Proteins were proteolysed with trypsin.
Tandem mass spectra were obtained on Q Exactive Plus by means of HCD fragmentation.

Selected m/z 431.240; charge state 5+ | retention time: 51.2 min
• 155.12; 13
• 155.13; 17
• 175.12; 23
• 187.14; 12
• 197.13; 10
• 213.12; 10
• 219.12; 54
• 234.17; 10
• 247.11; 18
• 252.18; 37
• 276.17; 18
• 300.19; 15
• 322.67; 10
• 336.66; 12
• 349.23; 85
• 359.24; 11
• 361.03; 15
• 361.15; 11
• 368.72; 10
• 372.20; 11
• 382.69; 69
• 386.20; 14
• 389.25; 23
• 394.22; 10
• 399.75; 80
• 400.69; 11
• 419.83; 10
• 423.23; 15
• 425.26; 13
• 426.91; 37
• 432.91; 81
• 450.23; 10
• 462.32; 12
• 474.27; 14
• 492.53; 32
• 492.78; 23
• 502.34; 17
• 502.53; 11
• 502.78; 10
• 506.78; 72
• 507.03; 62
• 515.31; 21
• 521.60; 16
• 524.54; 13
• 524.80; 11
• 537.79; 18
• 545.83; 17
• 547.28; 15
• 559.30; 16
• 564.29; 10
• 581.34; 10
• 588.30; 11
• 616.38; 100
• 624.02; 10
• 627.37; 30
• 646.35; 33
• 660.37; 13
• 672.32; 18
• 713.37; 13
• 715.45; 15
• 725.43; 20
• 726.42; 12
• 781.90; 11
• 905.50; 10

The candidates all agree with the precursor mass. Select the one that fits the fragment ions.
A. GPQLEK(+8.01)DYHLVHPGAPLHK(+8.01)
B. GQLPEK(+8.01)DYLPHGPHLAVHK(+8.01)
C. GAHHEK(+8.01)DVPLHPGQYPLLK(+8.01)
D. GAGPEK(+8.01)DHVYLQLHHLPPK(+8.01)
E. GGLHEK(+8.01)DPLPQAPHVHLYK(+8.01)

D fits best. Matched b and y ions per candidate: 3 for A, 1 for B, 1 for C, 15 for D and 1 for E.

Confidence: 0.99
Annotated peaks: 155.13 = y1; 175.12 = y3++; 234.17 = y2-H2O; 252.18 = y2; 300.19 = y5++; 349.23 = y3; 368.72 = y6++; 394.22 = y16^5; 400.69 = b8++; 419.83 = y18^5; 425.26 = y7++; 450.23 = b9++; 462.32 = y4; 545.83 = y9++; 564.29 = b15+++; 588.30 = b11++; 624.02 = y15+++; 627.37 = y10++